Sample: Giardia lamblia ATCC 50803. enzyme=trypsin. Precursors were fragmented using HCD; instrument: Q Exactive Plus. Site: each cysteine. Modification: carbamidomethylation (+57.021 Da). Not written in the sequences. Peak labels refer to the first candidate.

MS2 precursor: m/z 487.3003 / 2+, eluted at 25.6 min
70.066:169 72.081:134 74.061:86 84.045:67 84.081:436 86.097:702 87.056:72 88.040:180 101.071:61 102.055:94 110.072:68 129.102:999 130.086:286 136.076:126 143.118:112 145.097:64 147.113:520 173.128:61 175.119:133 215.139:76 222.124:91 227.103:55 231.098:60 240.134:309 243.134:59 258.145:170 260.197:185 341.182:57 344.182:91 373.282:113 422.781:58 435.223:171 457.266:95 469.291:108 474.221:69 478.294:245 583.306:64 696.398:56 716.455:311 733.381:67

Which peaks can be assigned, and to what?
y1+	147.113
y2+	260.197
y3+	373.282
y6+	716.455
y7++	422.781
b2+	258.145
y1-H2O+	129.102
y1-NH3+	130.086
b2-H2O+	240.134
b3-H2O+	341.182
b5-H2O+	583.306
b6-H2O+	696.398
a1+	102.055
parent-H2O++	478.294
int EI-CO	215.139
int TE	231.098
int EI	243.134
int TEI	344.182
int TEIL	457.266
immonium T	74.061
immonium E-H2O	84.045
immonium K-NH3	84.081
immonium L/I	86.097

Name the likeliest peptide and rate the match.
EKTEILIK
How sure: 99%

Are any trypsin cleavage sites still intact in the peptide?
1, on the C-terminal side of K2.

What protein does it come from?
Aldehyde-alcohol dehydrogenase (GL50803_0093358, A8B3J7, Giardia intestinalis), residues 815 to 822.